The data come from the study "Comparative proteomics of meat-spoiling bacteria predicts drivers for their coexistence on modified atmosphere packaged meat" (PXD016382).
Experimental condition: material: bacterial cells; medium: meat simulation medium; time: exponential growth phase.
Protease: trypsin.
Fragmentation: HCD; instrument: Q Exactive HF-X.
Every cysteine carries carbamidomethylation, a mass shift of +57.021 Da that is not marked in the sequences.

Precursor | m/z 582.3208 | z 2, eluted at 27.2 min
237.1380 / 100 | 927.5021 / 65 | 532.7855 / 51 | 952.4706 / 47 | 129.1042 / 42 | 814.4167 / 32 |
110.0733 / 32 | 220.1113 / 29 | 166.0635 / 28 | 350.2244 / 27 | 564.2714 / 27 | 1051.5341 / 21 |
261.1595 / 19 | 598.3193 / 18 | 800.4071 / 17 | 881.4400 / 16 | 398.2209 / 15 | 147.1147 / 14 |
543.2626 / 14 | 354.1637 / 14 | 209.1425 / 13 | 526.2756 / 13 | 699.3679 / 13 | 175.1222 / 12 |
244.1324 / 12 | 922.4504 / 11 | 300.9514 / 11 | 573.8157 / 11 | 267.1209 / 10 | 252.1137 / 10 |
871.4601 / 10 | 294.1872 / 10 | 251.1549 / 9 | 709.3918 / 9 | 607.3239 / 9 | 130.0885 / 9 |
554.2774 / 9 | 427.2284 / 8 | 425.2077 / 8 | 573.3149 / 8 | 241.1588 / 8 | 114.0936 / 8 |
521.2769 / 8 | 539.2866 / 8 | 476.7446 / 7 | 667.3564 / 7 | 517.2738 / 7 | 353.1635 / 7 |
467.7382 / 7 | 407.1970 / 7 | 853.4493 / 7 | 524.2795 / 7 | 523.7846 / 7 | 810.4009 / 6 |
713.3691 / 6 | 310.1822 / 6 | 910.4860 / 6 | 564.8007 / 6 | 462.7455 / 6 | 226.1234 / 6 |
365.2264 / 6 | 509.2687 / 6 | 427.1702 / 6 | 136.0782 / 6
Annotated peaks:
b2: 237.1380
y8: 927.5021
y9++: 532.7855
y1-H2O: 129.1042
y7: 814.4167
immonium H: 110.0733
b3: 350.2244
y2: 261.1595
y3: 398.2209
y1: 147.1147
a2: 209.1425
y2-NH3: 244.1324
prec-H2O++ M+1: 573.8157
internal-HN: 252.1137
internal-HL: 251.1549
y1-NH3: 130.0885
prec-H2O++: 573.3149
y9-H2O++: 523.7846
y6: 713.3691
b9++: 509.2687
Possible peptides:
1. VHLTDSIHNK, 99%
Modified residues: none; Chemical formula: C50H82N16O16; Error: +15.1 ppm; Explained intensity: 49%; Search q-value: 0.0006; Precursor neutral mass: 1162.627 Da; Stretches of unproven order: D5-I7